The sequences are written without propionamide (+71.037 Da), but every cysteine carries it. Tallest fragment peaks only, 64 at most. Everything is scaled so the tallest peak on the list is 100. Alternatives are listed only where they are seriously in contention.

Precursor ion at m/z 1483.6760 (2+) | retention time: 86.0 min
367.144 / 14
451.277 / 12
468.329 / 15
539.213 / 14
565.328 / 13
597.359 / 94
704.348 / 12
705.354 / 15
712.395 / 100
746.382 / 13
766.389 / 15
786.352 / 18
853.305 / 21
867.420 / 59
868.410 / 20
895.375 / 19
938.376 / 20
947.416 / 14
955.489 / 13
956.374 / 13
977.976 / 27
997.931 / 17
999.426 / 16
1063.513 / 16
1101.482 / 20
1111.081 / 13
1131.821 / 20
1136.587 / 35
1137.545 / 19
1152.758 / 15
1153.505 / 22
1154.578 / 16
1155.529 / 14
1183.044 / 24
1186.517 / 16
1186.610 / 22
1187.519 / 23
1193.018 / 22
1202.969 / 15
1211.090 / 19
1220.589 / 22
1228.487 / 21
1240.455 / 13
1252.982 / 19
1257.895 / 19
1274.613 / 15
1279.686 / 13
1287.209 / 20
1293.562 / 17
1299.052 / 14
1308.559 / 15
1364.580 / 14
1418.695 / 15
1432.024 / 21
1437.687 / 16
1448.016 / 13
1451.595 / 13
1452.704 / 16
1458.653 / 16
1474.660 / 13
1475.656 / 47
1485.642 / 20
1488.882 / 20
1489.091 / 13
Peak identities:
m/z 704.348: y5
m/z 867.420: y6
m/z 1458.653: y11
m/z 997.931: y16++
m/z 597.359: b5
m/z 712.395: b6
m/z 955.489: b8-NH3
m/z 1474.660: parent-H2O++
m/z 539.213: DPYY internal
Proposed peptides:
1. QLIIEDPYYGNDSDFETVYQQCVR, 90%
Molecular formula: C131H192N32O45S
Monoisotopic mass: 2965.3440 Da
Precursor mass error: -2.2 ppm
Intensity explained: 25%
Bond coverage: 6 of 23
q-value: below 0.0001
From protein: Low molecular weight phosphotyrosine protein phosphatase (ACP1, P24666)
Residues: 125-148

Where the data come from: Sample source (organism): Homo sapiens. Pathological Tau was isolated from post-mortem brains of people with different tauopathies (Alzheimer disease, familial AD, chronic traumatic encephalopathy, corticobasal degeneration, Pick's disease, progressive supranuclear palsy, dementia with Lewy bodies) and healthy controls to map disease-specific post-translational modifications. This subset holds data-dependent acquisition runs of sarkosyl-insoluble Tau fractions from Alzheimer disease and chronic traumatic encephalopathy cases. The sample: material: cerebral cortex; clinical group: chronic traumatic encephalopathy; extract: sarkosyl-insoluble fraction. Peptides were produced with trypsin as the protease. Spectrometer: timsTOF Pro.